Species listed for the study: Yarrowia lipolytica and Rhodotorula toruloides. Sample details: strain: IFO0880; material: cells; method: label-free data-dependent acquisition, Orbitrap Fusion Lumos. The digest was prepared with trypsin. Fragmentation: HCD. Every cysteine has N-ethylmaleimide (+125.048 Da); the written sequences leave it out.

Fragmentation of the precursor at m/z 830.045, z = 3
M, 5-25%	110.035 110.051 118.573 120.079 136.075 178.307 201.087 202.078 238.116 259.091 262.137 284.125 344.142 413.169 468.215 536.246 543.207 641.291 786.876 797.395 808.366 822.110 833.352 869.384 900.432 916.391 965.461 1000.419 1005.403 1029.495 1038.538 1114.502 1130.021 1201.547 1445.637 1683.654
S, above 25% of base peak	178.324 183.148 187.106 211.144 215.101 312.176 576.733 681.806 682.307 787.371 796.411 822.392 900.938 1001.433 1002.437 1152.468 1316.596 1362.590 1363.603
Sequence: ETAEEEGVAPIPIFGN[+0.9840]GDAYDHR
Est. probability: 0.85
Close rivals: n/a
Modifications: deamidation on N16
Molecular formula: C108H158N28O40
Calculated mass: 2487.1190 Da
Backbone bonds with an ion: 9 of 22
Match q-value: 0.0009
Annotation: 312.176 y2; 833.352 y7; 1005.403 y9; 1152.468 y10; 576.733 y10(2+); 1362.590 y12; 681.806 y12(2+); 786.876 y14(2+); 822.392 y15(2+); 900.432 y17(2+); 1029.495 y19(2+); 916.391 b9; 284.125 b3-H2O; 413.169 b4-H2O; 120.079 imm F; 136.075 imm Y; 1363.603 y12 13C